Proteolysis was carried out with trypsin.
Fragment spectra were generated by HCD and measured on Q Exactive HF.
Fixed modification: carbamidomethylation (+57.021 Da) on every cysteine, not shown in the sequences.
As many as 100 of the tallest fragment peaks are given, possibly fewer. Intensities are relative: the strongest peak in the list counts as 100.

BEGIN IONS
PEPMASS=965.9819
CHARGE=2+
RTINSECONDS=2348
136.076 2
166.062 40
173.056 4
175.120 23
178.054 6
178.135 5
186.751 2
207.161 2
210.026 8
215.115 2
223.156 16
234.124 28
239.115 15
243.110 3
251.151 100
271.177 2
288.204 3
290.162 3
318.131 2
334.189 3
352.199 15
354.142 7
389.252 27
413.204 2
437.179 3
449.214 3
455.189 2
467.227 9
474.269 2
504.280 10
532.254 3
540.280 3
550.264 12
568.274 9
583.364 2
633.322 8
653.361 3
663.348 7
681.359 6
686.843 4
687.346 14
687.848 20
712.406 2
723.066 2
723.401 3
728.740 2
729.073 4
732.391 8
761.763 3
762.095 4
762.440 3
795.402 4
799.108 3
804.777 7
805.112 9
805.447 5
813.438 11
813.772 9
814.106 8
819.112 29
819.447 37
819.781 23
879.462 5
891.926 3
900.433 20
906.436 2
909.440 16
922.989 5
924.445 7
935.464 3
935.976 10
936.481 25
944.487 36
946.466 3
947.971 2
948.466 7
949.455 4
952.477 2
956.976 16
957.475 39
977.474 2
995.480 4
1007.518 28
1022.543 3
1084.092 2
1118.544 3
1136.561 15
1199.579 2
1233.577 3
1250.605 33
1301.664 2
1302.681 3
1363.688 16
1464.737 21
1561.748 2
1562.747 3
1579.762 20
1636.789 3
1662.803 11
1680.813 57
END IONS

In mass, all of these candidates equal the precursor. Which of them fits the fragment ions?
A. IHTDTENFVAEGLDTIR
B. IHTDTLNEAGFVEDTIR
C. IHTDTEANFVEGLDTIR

The peptide is IHTDTLNEAGFVEDTIR (B). Matches among the b and y ions: 13 for A, 25 for B and 13 for C.

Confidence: 99%
Identified fragments:
175.120 → y1
223.156 → a2
239.115 → internal HT
251.151 → b2
271.177 → y2-NH3
288.204 → y2
318.131 → internal TDT
334.189 → b3-H2O
352.199 → b3
354.142 → internal HTD
389.252 → y3
449.214 → b4-H2O
455.189 → internal HTDT
467.227 → b4
504.280 → y4
540.280 → a5
550.264 → b5-H2O
568.274 → b5
633.322 → y5
653.361 → a6
663.348 → b6-H2O
681.359 → b6
732.391 → y6
795.402 → b7
879.462 → y7
900.433 → y16-H2O²⁺
906.436 → b8-H2O
909.440 → y16²⁺
924.445 → b8
936.481 → y8
956.976 → precursor-H2O²⁺
957.475 → precursor-NH3²⁺
977.474 → b9-H2O
995.480 → b9
1007.518 → y9
1118.544 → y10-H2O
1136.561 → y10
1199.579 → b11
1233.577 → y11-NH3
1250.605 → y11
1363.688 → y12
1464.737 → y13
1561.748 → y14-H2O
1562.747 → y14-NH3
1579.762 → y14
1662.803 → y15-H2O
1680.813 → y15